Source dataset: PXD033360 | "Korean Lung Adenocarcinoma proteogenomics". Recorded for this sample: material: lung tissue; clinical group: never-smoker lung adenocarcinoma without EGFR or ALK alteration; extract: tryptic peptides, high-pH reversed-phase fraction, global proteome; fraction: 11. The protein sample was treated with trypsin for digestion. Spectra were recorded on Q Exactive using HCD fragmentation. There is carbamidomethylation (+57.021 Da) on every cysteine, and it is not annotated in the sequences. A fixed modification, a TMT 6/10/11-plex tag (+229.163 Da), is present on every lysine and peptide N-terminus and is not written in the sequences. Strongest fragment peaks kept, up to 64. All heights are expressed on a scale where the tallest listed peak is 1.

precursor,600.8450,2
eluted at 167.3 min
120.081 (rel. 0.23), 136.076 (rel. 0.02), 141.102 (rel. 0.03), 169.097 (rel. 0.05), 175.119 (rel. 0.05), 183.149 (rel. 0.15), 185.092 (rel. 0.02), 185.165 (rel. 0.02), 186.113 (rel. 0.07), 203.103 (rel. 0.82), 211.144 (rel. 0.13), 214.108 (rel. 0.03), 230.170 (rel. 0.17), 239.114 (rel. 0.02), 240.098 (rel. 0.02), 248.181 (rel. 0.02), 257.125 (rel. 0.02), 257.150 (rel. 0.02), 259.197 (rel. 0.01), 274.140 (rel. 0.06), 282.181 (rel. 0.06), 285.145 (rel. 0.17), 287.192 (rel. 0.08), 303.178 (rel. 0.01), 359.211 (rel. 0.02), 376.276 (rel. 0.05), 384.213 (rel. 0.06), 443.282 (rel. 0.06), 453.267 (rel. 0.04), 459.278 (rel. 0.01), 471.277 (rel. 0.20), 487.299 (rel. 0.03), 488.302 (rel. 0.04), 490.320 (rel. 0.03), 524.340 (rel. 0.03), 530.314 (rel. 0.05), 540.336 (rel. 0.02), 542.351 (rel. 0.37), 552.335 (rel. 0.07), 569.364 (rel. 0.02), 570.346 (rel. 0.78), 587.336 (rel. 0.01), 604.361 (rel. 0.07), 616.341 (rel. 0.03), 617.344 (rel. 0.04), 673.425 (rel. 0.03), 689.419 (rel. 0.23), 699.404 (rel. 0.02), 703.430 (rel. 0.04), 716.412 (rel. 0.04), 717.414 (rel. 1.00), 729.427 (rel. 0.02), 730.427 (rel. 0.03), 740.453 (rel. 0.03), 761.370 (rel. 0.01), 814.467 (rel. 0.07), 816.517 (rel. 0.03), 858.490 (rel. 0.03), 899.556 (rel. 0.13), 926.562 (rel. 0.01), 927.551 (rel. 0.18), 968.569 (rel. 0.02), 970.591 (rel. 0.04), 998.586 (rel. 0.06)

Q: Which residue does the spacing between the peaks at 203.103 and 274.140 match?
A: The residue matching the gap of 71.037 is alanine (A), residue mass 71.037.

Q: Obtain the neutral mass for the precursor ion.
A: Applying (m/z − 1.00728) × 2 yields 1199.675 Da.

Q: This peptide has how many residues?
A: Its length is 10 residues.

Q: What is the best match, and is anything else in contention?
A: GPSVFPLAPS (firm)

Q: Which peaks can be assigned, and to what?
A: 717.414 is b5; 203.103 is y2; 570.346 is b4; 542.351 is a4; 120.081 is imm. F; 689.419 is a5; 471.277 is b3; 927.551 is b7; 230.170 is whole tag; 183.149 is int(PL-28); 899.556 is a7; 211.144 is int(PL); 287.192 is b1; 814.467 is b6; 552.335 is b4-18; 282.181 is int(PLA); 443.282 is a3; 274.140 is y3; 998.586 is b8; 169.097 is int(AP); 453.267 is b3-18; 970.591 is a8; 141.102 is int(AP-28); 185.092 is y2-18; 699.404 is b5-18; 259.197 is a1

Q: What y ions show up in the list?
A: y2 and y3.

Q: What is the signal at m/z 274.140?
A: m/z 274.140, ion y3, the last 3 residues (APS), charge 1+.

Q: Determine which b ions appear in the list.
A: b1, b3, b4, b5, b6, b7 and b8.